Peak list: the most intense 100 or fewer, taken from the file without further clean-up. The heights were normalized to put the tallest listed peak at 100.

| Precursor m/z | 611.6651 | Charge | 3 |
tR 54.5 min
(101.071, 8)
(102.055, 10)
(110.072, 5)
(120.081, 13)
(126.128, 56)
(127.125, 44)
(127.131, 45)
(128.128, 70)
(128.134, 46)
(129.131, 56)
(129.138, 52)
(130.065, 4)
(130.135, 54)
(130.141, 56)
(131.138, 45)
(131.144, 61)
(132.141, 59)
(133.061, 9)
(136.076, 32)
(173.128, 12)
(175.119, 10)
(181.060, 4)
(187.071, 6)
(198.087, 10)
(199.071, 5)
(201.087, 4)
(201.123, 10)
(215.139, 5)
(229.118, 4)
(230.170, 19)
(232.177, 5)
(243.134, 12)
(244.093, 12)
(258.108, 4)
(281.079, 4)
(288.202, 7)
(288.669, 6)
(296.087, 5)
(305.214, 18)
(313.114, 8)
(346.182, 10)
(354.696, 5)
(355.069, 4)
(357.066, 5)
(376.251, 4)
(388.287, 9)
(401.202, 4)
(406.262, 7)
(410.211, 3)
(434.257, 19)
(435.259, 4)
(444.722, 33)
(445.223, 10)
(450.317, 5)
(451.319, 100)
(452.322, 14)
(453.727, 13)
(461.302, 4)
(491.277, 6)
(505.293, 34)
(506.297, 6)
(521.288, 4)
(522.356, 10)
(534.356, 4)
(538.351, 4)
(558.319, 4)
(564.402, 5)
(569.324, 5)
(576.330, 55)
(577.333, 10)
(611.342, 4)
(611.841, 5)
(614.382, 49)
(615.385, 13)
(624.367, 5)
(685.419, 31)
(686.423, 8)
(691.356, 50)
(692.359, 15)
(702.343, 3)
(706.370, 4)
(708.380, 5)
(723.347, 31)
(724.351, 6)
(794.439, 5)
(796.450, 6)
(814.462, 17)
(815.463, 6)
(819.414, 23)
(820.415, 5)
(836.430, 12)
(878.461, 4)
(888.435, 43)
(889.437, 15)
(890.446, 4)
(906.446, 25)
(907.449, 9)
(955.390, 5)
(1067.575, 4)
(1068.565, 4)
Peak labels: y1 451.319 | y2 614.382 | y3 685.419 | y4 814.462 | b1 434.257 | b2 505.293 | b3 576.330 | b4 691.356 | b5 819.414 | b6 906.446 | y4-H2O 796.450 | b3-H2O 558.319 | b6-H2O 888.435 | a1 406.262 | int SL-CO 173.128 | int AD 187.071 | int EA 201.087 | int SL 201.123 | int LE-CO 215.139 | int LE 243.134 | int DQ 244.093 | int AAD 258.108 | int SLEA 401.202 | imm Q 101.071 | imm E 102.055 | imm Y 136.076 | whole tag 305.214 | reporter 126.128 | reporter 127.125 | reporter 127.131 | reporter 128.128 | reporter 128.134 | reporter 129.131 | reporter 129.138 | reporter 130.135 | reporter 130.141 | reporter 131.138 | reporter 131.144 | reporter 132.141 | b1 isotope 435.259 | y1 isotope 452.322 | b2 isotope 506.297 | b3 isotope 577.333 | y2 isotope 615.385 | y3 isotope 686.423 | b4 isotope 692.359 | y4 isotope 815.463 | b5 isotope 820.415 | b6-H2O isotope 889.437 | b6-H2O 2nd isotope 890.446 | b6 isotope 907.449
Interpretation: [+304.2071]-EAADQSLEAYK[+304.2071]
Conf.: 99%
Alternatives: none
Mods: a TMTpro tag on the N-terminus and a TMTpro tag on K11; Chemical formula: C68[13C]14H131N15[15N]4O27; Explained intensity: 79%; Cleavages seen: 10 of 10; Residues whose order the peaks leave open: none

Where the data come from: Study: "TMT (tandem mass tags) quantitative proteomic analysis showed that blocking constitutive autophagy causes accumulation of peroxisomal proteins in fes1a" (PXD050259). Organism: Arabidopsis thaliana. Protein digestion was performed with trypsin. Spectra were acquired by HCD fragmentation; the instrument was Q Exactive HF.